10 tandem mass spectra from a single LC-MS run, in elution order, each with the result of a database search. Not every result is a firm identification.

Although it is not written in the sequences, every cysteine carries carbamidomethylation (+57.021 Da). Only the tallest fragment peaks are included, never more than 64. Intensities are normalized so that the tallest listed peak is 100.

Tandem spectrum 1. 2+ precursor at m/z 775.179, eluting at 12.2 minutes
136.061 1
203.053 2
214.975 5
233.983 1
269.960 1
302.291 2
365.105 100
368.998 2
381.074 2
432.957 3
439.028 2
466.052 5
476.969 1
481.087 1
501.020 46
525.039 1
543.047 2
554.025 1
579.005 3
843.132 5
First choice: no reliable match

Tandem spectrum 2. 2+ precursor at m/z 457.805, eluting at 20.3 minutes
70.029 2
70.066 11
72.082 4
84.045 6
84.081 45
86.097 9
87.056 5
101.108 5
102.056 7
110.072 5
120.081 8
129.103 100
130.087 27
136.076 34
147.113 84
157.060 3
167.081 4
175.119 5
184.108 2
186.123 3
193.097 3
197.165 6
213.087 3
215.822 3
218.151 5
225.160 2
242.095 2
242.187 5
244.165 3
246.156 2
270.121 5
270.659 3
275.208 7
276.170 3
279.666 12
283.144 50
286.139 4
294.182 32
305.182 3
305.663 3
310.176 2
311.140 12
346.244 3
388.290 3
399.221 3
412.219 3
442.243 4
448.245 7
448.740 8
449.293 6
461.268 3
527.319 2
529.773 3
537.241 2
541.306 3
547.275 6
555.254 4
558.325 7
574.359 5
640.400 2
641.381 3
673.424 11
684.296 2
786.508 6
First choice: KLVGEIKK 90%
Mods: none | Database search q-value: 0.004 | From protein: Uncharacterized protein (Esi_0007_0176, D8LRU0) | Residues: 45-52
Matched peaks:
* 72.082 = imm. V
* 84.045 = imm. E-H2O
* 84.081 = imm. K-NH3
* 86.097 = imm. L/I
* 101.108 = a1
* 102.056 = imm. E
* 129.103 = y1-H2O
* 130.087 = y1-NH3
* 147.113 = y1
* 225.160 = b2-NH3
* 242.187 = b2
* 275.208 = y2
* 286.139 = int(VGE)
* 388.290 = y3
* 399.221 = int(LVGE)
* 449.293 = p-NH3^2
* 527.319 = b5
* 574.359 = y5
* 640.400 = b6
* 673.424 = y6
* 786.508 = y7

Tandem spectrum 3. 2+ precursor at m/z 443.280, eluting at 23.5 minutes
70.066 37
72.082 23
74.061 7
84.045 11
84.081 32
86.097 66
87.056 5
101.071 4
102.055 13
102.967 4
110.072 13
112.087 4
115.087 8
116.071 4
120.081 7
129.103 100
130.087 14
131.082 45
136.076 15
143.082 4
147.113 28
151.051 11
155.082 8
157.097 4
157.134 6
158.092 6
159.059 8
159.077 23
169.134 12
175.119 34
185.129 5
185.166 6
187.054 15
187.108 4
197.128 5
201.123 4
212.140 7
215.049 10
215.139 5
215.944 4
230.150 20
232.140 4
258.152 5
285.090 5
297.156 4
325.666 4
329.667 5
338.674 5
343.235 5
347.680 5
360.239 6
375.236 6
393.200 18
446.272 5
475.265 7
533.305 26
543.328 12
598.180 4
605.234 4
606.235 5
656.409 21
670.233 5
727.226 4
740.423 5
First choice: unknown

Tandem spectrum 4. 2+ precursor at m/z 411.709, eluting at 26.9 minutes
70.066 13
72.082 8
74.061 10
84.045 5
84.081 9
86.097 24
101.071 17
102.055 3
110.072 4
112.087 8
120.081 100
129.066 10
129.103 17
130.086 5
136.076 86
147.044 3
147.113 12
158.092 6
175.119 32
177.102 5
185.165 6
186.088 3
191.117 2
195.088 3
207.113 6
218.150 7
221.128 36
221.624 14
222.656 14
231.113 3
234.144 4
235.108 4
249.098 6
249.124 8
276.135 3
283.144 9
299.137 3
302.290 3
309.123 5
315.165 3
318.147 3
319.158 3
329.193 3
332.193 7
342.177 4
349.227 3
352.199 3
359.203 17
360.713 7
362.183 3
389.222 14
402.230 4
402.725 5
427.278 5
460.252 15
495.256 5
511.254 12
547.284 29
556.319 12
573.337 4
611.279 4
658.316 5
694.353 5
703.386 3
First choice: GAFSTPSR 80%
Matched peaks:
* 70.066 = imm. P
* 74.061 = imm. T
* 101.071 = a2
* 112.087 = imm. R-NH3
* 120.081 = imm. F
* 129.066 = b2
* 158.092 = y1-NH3
* 175.119 = y1
* 221.624 = y4-H2O^2
* 276.135 = b3
* 342.177 = y3-NH3
* 359.203 = y3
* 460.252 = y4
* 547.284 = y5
* 694.353 = y6

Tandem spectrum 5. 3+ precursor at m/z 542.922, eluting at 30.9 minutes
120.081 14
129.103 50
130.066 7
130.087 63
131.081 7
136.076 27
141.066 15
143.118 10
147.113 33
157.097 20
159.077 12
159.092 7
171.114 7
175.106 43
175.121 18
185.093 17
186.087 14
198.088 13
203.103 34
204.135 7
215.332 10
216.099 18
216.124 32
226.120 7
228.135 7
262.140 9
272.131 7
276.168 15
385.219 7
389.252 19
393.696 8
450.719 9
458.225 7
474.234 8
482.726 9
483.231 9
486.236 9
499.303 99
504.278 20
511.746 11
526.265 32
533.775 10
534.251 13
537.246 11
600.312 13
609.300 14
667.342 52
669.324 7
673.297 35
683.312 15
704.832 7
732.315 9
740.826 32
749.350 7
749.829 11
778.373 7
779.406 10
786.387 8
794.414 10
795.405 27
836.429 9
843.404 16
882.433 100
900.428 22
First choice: RFGMSNDRWTNDK 40%
Matched peaks:
* 120.081 = imm. F
* 129.103 = y1-H2O
* 130.087 = y1-NH3
* 147.113 = y1
* 159.092 = imm. W
* 262.140 = y2
* 474.234 = b4-H2O
* 482.726 = b8^2
* 483.231 = b8^2+i
* 537.246 = p-NH3^3
* 683.312 = b11^2
* 732.315 = b12-NH3^2
* 740.826 = b12^2
Further peaks fit a co-eluting peptide: TTSQYDLTR, charge 2, m/z 542.77; its peaks: y1 175.121, b2 203.103, y2 276.168, y3 389.252, y4 504.278, y5 667.342, y6 795.405, y7 882.433

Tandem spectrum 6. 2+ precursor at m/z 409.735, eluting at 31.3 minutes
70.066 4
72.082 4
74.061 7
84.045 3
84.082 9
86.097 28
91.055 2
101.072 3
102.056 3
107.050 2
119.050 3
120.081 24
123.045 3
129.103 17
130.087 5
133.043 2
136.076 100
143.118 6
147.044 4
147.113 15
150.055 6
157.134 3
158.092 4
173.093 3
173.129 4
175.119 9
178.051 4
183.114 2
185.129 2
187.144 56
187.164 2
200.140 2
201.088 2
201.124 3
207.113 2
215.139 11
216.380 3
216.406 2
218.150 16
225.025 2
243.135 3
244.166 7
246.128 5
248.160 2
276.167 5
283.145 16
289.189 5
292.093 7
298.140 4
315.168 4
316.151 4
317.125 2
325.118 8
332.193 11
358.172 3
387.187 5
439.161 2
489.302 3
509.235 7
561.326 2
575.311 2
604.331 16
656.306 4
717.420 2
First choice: TLSEVAAK 75%
Matched peaks:
* 72.082 = imm. V
* 74.061 = a1
* 84.045 = imm. E-H2O
* 84.082 = imm. K-NH3
* 86.097 = imm. L/I
* 102.056 = imm. E
* 129.103 = y1-H2O
* 130.087 = y1-NH3
* 147.113 = y1
* 187.144 = a2
* 200.140 = y2-H2O
* 201.124 = y2-NH3
* 215.139 = b2
* 218.150 = y2
* 289.189 = y3
* 298.140 = int(SEV-H2O)
* 316.151 = int(SEV)
* 387.187 = int(SEVA)
* 604.331 = y6
* 717.420 = y7

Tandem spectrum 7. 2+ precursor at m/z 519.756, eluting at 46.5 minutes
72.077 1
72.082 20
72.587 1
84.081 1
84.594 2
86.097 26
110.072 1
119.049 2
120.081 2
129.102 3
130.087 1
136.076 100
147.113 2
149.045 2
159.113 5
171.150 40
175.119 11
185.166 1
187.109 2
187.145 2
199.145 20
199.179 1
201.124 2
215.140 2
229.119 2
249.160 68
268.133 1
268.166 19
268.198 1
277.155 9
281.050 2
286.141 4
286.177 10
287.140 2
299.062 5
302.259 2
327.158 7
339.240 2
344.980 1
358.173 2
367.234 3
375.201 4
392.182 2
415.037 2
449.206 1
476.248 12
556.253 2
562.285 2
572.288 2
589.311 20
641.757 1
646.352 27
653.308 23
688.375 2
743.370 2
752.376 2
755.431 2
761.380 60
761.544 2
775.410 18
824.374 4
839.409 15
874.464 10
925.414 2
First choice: ITGGFCIDR 30%
Matched peaks:
* 86.097 = imm. L/I
* 120.081 = imm. F
* 175.119 = y1
* 187.145 = a2
* 215.140 = b2
* 476.248 = b5
* 824.374 = y7
* 925.414 = y8
Further peaks fit a co-eluting peptide: YLDGLTAER, charge 2, m/z 519.27; its peaks: b2 277.155, y3 375.201, b3 392.182, b4 449.206, b5 562.285, y6 646.352, y7 761.380, y8 874.464

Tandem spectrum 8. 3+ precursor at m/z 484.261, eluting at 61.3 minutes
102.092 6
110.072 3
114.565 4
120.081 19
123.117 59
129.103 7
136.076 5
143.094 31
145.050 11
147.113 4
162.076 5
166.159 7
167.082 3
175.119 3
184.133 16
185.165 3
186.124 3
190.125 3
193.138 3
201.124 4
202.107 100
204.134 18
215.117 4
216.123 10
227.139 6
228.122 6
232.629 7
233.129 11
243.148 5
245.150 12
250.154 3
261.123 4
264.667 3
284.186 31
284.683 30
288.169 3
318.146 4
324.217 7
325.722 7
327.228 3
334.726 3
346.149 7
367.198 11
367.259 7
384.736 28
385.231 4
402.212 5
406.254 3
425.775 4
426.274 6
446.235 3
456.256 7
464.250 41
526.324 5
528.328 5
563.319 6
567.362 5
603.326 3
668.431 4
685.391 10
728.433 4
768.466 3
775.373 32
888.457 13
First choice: unknown

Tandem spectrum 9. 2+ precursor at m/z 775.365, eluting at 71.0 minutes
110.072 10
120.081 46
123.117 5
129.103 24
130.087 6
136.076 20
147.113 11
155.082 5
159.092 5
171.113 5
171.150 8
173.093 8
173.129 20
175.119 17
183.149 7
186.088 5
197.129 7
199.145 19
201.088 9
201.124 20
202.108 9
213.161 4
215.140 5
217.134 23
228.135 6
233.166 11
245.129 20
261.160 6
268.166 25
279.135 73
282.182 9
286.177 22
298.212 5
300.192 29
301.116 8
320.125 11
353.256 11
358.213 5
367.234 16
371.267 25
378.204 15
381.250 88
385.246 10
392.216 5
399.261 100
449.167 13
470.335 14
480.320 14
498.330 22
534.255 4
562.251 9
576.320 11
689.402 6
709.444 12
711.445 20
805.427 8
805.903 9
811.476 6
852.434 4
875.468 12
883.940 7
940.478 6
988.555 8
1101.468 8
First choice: unknown

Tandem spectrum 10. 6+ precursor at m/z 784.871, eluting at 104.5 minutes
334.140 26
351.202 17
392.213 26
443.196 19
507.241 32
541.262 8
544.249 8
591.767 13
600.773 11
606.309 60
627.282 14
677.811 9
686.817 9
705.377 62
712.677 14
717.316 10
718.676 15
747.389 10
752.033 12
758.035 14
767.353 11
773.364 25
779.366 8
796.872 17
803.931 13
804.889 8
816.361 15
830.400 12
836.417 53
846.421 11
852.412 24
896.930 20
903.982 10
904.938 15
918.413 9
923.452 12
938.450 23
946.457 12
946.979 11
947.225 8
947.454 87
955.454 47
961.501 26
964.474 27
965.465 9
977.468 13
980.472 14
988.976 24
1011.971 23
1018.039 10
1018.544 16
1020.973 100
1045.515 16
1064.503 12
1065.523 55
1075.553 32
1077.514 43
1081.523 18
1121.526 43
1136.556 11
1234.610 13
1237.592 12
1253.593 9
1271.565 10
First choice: no reliable match
Several fragments fit a peptide of similar m/z: EALM(ox)TTVHAM(ox)TATQMVVDGTSK, charge 3, m/z 785.37; its peaks: y4 392.213, y5 507.241, y6 606.309, y7 705.377, y8 836.417, y9 964.474, y10 1065.523, y11 1136.556

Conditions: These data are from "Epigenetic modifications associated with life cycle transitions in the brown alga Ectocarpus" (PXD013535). The sample comes from Ectocarpus siliculosus. Experimental condition: strain: Ec32; material: histones from isolated nuclei; extract: acid-extracted histones, SDS-PAGE gel band, protease digest. The peptides result from digestion with trypsin. Which instrument and fragmentation? Q Exactive HF-X and HCD.